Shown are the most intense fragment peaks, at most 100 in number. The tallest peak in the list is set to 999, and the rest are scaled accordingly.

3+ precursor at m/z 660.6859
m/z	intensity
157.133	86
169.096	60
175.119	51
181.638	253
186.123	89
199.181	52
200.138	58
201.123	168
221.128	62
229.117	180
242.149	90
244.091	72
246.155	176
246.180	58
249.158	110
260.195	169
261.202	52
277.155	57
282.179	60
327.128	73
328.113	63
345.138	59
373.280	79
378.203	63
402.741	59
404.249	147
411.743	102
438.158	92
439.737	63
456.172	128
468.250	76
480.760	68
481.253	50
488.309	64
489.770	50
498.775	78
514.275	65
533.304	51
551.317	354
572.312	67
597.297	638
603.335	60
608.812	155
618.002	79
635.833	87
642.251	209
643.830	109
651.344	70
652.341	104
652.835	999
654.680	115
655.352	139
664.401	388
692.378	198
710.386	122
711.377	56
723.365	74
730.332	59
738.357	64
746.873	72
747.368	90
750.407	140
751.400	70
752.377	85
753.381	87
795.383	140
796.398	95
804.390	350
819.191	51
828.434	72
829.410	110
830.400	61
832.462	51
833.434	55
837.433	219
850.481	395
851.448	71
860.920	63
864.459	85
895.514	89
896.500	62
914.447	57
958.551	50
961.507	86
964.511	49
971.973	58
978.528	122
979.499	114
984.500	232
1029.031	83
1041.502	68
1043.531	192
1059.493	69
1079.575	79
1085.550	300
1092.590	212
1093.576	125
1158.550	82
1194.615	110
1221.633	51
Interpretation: EVRPDIK(cam)TFSFDDILK, probability 90%
Elemental formula: C90H142N22O28; Calculated monoisotopic mass: 1979.0364 Da; Error: -0.3 ppm; Neutral mass: 1979.036 Da; Residues the ladder does not order: E1-V2, R3-D5, L15-K16
Ion assignments:
260.195 y2
373.280 y3
488.309 y4
603.335 y5
750.407 y6
837.433 y7
984.500 y8
1085.550 y9
635.833 y10++
692.378 y11++
229.117 b2
597.297 b5
710.386 b6
498.775 b8++
572.312 b9++
746.873 b12++
804.390 b13++
860.920 b14++
439.737 b7-NH3++
978.528 b8-H2O
489.770 b8-H2O++
738.357 b12-NH3++
795.383 b13-H2O++
201.123 a2
654.680 precursor-H2O+++
747.368 b12++ isotope

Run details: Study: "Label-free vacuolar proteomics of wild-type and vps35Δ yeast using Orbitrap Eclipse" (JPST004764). The sample was sourced from Saccharomyces cerevisiae. Recorded for this sample: strain: BY4741; material: isolated vacuoles; genotype: vps35 deletion; time: stationary phase. Protein digestion was performed with trypsin. Instrument: Orbitrap Eclipse, HCD.